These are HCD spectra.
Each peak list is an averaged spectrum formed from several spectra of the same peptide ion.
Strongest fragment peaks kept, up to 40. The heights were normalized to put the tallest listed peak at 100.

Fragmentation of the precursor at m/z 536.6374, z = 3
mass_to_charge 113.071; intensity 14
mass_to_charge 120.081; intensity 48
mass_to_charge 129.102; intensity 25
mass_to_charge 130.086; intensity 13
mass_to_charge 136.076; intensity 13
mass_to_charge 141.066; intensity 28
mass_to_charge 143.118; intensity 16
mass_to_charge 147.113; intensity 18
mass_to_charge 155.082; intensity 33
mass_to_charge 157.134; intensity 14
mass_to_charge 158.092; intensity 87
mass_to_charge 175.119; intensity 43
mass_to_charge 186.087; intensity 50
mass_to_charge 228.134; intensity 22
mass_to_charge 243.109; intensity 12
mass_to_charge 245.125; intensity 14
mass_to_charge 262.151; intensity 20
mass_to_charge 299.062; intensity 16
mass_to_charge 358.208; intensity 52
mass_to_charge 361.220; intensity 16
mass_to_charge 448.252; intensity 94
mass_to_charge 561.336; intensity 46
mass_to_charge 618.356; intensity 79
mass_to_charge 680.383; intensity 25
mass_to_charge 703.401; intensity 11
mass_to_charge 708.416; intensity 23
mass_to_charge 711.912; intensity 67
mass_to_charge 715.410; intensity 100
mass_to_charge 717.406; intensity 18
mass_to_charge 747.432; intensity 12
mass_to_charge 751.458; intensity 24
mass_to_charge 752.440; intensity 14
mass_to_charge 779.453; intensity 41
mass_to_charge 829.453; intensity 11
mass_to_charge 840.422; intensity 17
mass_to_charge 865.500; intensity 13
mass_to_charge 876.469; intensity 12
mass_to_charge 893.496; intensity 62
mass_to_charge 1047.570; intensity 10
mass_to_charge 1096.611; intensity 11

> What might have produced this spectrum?
NAGIRPAVNPGISVSR 99%

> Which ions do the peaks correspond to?
715.410: y7+ | 448.252: y4+ | 158.092: a2+ | 618.356: y6+ | 711.912: y14++ | 893.496: b9+ | 358.208: y7++ | 186.087: b2+ | 561.336: y5+ | 175.119: y1+ | 779.453: b8+ | 155.082: internal PG | 680.383: b7+ | 751.458: a8+ | 262.151: y2+ | 361.220: y3+ | 245.125: y2-NH3+ | 865.500: a9+ | 243.109: b3+ | 876.469: b9-NH3+ | 747.432: y15++ | 1096.611: y11+ | 703.401: y14-NH3++ | 829.453: y8+ | 1047.570: b11+

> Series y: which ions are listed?
y1, y2, y3, y4, y5, y6, y7, y8, y11, y14 and y15.

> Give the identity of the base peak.
The signal at m/z 715.410 is annotated y7+: the last 7 residues (PGISVSR), charge 1+.

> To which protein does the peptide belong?
ATP synthase subunit alpha (atpA, P0ABB0), residues 361 to 376.

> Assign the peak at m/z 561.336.
Peak m/z 561.336 -> y5+: the last 5 residues (ISVSR), charge 1+.